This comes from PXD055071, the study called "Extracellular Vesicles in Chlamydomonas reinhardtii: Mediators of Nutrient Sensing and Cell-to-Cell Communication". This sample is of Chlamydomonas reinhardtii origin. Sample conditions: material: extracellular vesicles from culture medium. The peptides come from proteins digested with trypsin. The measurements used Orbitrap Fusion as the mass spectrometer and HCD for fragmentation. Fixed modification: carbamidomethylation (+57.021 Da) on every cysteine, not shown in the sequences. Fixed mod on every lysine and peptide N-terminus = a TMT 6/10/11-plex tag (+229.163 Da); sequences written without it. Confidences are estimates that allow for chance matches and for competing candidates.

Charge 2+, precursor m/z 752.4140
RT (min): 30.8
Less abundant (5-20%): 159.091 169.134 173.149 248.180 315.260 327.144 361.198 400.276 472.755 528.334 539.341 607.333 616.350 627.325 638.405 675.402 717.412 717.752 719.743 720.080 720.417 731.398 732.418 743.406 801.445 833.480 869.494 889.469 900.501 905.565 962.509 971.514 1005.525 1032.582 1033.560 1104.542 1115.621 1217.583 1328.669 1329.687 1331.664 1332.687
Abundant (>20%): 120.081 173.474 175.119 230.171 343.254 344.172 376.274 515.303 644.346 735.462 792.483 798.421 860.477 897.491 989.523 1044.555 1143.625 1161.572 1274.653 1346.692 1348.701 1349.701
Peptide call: LGDEPGVFVWR [0.99]
Mods: only the fixed ones
Chemical formula: C68[13C]4H107N16[15N]O18
Theoretical neutral mass: 1502.8085 Da
Mass error: +3.3 ppm
Matched intensity: 56%
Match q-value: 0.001
From protein: Serine/threonine-protein phosphatase (CHLRE_01g050850v5, A0A2K3E839)
Protein positions: 673-683
Precursor neutral mass: 1502.813 Da
Peak identities: 175.119 (y1), 361.198 (y2), 607.333 (y4), 860.477 (y7), 989.523 (y8), 1104.542 (y9), 1161.572 (y10), 343.254 (b1), 400.276 (b2), 515.303 (b3), 644.346 (b4), 798.421 (b6), 897.491 (b7), 1044.555 (b8), 1143.625 (b9), 344.172 (y2-NH3), 971.514 (y8-H2O), 315.260 (a1), 616.350 (a4), 869.494 (a7), 743.406 (prec-H2O^2+), 120.081 (Imm-F), 159.091 (Imm-W), 230.171 (cleaved tag)